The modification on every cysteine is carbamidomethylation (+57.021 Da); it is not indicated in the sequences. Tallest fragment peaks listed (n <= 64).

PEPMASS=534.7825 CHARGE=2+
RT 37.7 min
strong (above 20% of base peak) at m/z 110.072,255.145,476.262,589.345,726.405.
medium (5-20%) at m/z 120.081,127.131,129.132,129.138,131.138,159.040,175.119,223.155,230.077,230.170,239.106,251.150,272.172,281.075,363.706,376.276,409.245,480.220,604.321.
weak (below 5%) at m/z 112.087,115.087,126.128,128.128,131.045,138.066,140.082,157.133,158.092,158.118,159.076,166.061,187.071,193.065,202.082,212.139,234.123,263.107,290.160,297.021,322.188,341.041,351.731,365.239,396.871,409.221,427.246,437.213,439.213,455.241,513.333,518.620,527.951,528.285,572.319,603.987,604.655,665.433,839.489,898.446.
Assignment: (+43.01)-DALHLGFPR, probability 0.99
PTMs: carbamylation on the N-terminus
Share of listed intensity explained: 71%
Taxon: Homo sapiens
Order not shown by the fragments: G6-F7
Peaks accounted for:
110.072 → immonium H
589.345 → y5+
476.262 → y4+
255.145 → y2-NH3+
726.405 → y6+
363.706 → y6++
251.150 → internal LH
230.077 → b2+
223.155 → internal LH-CO
175.119 → y1+
120.081 → immonium F
272.172 → y2+
159.040 → b1+
480.220 → b4+
839.489 → y7+
322.188 → internal ALH
131.045 → a1+
202.082 → a2+
158.092 → y1-NH3+
455.241 → internal HLGF
112.087 → immonium R-NH3
572.319 → y5-NH3+

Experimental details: The specimen is from Homo sapiens. Experimental condition: strain: U1810; material: lung cancer cell line cells; time: 32 h after transfection; method: TMT-10plex, HiRIEF, Q Exactive. The protease here was trypsin. Note that fragmentation was by HCD.